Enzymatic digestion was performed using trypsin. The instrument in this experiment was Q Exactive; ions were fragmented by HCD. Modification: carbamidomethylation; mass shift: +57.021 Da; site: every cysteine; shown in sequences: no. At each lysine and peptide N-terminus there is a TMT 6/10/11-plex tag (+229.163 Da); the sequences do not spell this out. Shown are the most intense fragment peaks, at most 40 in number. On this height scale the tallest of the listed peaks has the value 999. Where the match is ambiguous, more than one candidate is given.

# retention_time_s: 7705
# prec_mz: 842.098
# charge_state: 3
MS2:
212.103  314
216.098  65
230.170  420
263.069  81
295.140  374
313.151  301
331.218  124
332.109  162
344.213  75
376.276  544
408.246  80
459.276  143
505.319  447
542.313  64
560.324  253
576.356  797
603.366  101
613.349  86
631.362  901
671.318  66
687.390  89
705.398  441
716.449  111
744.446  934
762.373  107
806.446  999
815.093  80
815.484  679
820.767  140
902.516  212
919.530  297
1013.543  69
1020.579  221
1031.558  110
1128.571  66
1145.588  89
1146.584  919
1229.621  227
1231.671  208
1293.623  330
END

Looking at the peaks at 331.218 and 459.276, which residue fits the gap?
Subtraction gives 128.058, which matches the residue mass of glutamine (Q) (128.059).

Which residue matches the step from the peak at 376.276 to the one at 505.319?
The difference is 129.043, which corresponds to glutamate (E), residue mass 129.043.

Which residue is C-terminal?
K = lysine.

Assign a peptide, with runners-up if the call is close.
TQTAIASEDM[Oxidation]PNTLTEAEK (0.99)

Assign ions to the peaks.
376.276 y1 +K
505.319 y2 +E
576.356 y3 +A
705.398 y4 +E
806.446 y5 +T
919.530 y6 +L
1020.579 y7 +T
1231.671 y9 +PN
331.218 b1 +T
459.276 b2 +Q
560.324 b3 +T
631.362 b4 +A
744.446 b5 +I
815.484 b6 +A
902.516 b7 +S
1031.558 b8 +E
1146.584 b9 +D
1293.623 b10 +M[Oxidation]
687.390 y4-H2O
542.313 b3-H2O
613.349 b4-H2O
1013.543 b8-H2O
1128.571 b9-H2O
1229.621 b10-CH4SO
603.366 a4
716.449 a5
820.767 p-CH4SO^3
212.103 int(PN)
216.098 int(NT)
263.069 int(DM[Oxidation])
295.140 int(PNT-H2O)
313.151 int(PNT)
332.109 int(SED)
230.170 intact tag

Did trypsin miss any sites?
None.

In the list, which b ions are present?
b1, b2, b3, b4, b5, b6, b7, b8, b9 and b10.

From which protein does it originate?
Spectrin beta chain, non-erythrocytic 1 (SPTBN1, Q01082), residues 1081 to 1099.